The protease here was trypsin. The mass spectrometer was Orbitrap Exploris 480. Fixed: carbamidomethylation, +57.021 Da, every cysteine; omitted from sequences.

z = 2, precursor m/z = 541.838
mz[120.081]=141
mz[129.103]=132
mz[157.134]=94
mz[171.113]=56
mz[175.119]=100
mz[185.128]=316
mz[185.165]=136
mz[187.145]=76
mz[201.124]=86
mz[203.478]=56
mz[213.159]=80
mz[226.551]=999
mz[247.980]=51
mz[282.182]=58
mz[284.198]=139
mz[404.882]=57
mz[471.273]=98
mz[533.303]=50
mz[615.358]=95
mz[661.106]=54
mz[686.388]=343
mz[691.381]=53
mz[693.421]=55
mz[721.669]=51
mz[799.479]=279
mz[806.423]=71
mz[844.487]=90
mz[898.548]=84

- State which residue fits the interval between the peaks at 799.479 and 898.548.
  For a gap of 99.069, the match is valine (V), with residue mass 99.068.

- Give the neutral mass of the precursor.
  It comes to 1081.661 Da, via (m/z − 1.00728) × 2.

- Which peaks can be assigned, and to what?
  157.134  a(2)
175.119  y(1)
185.128  b(2)
284.198  b(3)
615.358  y(6)
799.479  y(8)
898.548  y(9)

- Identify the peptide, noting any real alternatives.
  LAVIAQGIAAR
Confidence: 0.99

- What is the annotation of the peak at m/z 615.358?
  That peak, m/z 615.358, is y(6): the last 6 residues (QGIAAR), charge 1+.